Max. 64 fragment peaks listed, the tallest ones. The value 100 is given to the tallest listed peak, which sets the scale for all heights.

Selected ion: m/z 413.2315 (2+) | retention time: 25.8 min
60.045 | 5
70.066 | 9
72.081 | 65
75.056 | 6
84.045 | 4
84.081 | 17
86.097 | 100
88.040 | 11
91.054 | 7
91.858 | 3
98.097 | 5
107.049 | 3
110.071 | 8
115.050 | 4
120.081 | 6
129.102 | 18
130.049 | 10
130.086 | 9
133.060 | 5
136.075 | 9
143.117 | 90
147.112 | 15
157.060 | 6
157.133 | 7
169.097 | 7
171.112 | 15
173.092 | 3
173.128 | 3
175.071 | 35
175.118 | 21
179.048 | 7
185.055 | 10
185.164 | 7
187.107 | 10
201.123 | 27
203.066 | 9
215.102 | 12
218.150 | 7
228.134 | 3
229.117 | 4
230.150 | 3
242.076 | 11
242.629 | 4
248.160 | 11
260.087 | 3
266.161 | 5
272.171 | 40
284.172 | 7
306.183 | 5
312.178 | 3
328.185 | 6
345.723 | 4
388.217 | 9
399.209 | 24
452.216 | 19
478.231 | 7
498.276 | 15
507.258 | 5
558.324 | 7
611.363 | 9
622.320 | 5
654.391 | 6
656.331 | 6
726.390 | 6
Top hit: VDLVSHR, almost certain
Modifications: none
Formula: C35H60N12O11
Precursor error: -2.4 ppm
Share of listed intensity explained: 36%
Bonds covered: 6 of 6
Protein: High-affinity glutamine permease (GNP1, P48813)
Protein's organism: Saccharomyces cerevisiae
Precursor neutral mass: 824.448 Da
Fragment matches: 175.118 y1, 312.178 y2, 399.209 y3, 498.276 y4, 611.363 y5, 306.183 y5²⁺, 726.390 y6, 215.102 b2, 328.185 b3, 187.107 a2, 60.045 Imm-S, 72.081 Imm-V, 86.097 Imm-L/I, 88.040 Imm-D, 110.071 Imm-H

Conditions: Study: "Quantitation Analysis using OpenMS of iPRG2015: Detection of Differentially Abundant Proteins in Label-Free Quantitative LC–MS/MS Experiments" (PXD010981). Taxon: Saccharomyces cerevisiae. The sample: strain: S288c (ATCC 204508); material: tryptic digest of whole cells with spiked-in protein digests; spike-in mixture: sample 1. Digestion of the proteins employed trypsin. Note that the data were acquired on Q Exactive with HCD fragmentation.